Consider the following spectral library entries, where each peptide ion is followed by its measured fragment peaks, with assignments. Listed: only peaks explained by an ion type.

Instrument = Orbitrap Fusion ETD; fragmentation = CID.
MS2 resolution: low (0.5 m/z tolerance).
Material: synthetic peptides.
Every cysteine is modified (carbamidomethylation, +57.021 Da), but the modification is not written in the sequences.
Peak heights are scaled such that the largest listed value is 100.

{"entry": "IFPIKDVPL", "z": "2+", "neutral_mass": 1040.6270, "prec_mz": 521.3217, "mz_values": [229.14, 233.22, 261.15, 391.41, 464.84, 571.25, 781.48, 782.44, 813.44, 814.43], "intensity_values": [7, 22, 31, 100, 3, 2, 89, 37, 11, 5], "ann": ["y2", "a2", "b2", "y7++", "y8++", "y5", "y7", "y7 iso1", "b7", "b7 iso1"]}
Match confidence: 0.99